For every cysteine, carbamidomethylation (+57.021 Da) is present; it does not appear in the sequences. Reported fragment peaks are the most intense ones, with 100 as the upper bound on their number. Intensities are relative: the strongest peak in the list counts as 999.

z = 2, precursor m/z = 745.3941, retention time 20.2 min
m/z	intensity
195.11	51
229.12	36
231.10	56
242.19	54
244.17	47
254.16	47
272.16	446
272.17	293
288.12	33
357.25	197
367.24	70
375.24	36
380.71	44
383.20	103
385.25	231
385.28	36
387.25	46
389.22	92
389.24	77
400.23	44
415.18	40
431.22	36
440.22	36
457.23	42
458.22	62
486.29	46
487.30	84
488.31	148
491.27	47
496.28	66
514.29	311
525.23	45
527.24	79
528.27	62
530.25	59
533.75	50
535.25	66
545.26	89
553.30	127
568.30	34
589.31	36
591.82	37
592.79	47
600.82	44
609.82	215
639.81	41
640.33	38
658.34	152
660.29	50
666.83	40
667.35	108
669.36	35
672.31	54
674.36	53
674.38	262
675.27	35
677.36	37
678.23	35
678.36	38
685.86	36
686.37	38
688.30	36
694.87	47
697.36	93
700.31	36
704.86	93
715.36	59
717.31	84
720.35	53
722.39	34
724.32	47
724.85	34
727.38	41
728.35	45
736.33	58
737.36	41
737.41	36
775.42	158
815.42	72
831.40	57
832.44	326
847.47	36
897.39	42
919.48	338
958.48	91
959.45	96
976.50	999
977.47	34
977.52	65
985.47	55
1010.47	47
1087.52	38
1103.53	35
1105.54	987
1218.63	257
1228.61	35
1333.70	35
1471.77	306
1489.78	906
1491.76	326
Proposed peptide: TGLIEGSGTGEVELK
Estimated confidence: almost certain
PTMs: none; Elemental formula: C63H108N16O25; Calculated monoisotopic mass: 1488.7672 Da; Mass error: +4.4 ppm; Matched intensity: 62%; Order taken from the database: G2-L3, G10-E11, E13-K15
Matched peaks: 389.24 y3+, 488.31 y4+, 674.38 y6+, 775.42 y7+, 832.44 y8+, 919.48 y9+, 976.50 y10+, 1105.54 y11+, 1218.63 y12+, 609.82 y12++, 694.87 y14++, 272.16 b3+, 385.25 b4+, 514.29 b5+, 658.34 b7+, 715.36 b8+, 815.42 y8-NH3+, 958.48 y10-H2O+, 1087.52 y11-H2O+, 600.82 y12-H2O++, 685.86 y14-H2O++, 367.24 b4-H2O+, 496.28 b5-H2O+, 553.30 b6-H2O+, 640.33 b7-H2O+, 697.36 b8-H2O+, 357.25 a4+, 486.29 a5+, 1489.78 p+, 229.12 internal EV

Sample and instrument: The enzyme used for digestion was trypsin. What were the spectra measured on? timsTOF Pro.